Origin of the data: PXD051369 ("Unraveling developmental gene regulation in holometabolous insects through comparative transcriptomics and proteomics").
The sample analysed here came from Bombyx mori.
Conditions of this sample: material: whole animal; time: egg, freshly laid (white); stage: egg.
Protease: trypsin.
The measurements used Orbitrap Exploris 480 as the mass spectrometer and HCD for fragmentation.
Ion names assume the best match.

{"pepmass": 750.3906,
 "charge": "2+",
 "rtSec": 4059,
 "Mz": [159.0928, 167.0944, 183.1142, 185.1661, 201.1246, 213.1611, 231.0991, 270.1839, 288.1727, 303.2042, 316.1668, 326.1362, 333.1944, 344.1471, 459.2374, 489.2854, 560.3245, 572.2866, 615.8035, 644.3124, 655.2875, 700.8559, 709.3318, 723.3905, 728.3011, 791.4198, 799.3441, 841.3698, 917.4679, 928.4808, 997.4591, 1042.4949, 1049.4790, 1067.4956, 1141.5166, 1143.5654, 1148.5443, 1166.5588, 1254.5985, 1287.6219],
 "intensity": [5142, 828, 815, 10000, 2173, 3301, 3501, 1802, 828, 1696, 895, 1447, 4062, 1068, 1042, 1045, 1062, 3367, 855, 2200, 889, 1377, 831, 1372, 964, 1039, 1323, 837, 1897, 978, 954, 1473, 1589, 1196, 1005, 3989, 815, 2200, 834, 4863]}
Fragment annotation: 303.2042 -> y(3) +GVK, 489.2854 -> y(4) +W, 560.3245 -> y(5) +A, 723.3905 -> y(6) +Y, 917.4679 -> y(7) +H(cam), 459.2374 -> y(7)++, 1143.5654 -> y(9) +PE, 572.2866 -> y(9)++, 615.8035 -> y(10)++ +S, 1287.6219 -> y(11) +G, 644.3124 -> y(11)++, 700.8559 -> y(12)++ +I, 213.1611 -> b(2) +VI, 270.1839 -> b(3) +G, 1254.5985 -> b(11), 185.1661 -> a(2), 655.2875 -> int. PEH(cam)YA, 841.3698 -> int. PEH(cam)YAW, 159.0928 -> imm W
Sequence: VIGSPEH(cam)YAWGVK
Reliability: fairly confident, 90%
Modifications: carbamidomethylation on H7
Elemental formula: C70H102N18O19
Calculated monoisotopic mass: 1498.7569 Da
Share of listed intensity explained: 61%
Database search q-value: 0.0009
Precursor neutral mass: 1498.767 Da
Order not shown by the fragments: P5-E6, V12-K13